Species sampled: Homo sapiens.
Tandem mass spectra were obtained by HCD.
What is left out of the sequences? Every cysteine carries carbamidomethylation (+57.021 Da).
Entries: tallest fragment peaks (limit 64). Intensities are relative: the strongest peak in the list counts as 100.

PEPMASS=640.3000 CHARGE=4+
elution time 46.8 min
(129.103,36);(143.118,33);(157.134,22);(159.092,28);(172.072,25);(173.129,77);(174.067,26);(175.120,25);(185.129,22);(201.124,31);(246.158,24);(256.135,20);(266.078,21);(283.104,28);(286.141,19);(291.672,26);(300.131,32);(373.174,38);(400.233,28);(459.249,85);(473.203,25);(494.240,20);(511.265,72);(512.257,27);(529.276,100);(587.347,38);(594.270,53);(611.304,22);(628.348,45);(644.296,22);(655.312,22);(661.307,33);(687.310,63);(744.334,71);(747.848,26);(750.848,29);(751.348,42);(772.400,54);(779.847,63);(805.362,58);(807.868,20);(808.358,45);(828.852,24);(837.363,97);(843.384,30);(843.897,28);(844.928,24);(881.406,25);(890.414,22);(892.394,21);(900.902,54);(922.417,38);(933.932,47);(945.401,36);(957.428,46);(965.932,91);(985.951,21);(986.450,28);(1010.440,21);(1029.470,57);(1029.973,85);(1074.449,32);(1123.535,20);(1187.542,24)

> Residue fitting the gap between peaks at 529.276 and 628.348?
Gap of 99.072 observed, consistent with residue mass 99.068 for valine (V).

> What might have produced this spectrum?
KNGQTVSGLDANWLEHM(ox)SDHFR (confidence 90%)

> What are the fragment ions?
175.120: y(1), 459.249: y(3), 661.307: y(5), 945.401: y(7), 473.203: y(7)²⁺, 1074.449: y(8), 1187.542: y(9), 594.270: y(9)²⁺, 687.310: y(10)²⁺, 744.334: y(11)²⁺, 779.847: y(12)²⁺, 837.363: y(13)²⁺, 922.417: y(15)²⁺, 965.932: y(16)²⁺, 644.296: y(16)³⁺, 529.276: b(5), 628.348: b(6), 772.400: b(8), 881.406: y(7)-CH4SO, 1123.535: y(9)-CH4SO, 655.312: y(10)-CH4SO²⁺, 747.848: y(12)-CH4SO²⁺, 805.362: y(13)-CH4SO²⁺, 828.852: y(13)-NH3²⁺, 890.414: y(15)-CH4SO²⁺, 933.932: y(16)-CH4SO²⁺, 957.428: y(16)-NH3²⁺, 511.265: b(5)-H2O, 256.135: b(5)-H2O²⁺, 172.072: int. NG, 173.129: int. TV-CO, 201.124: int. TV, 286.141: int. GLD, 300.131: int. NGQ, 373.174: int. SGLD, 159.092: imm. W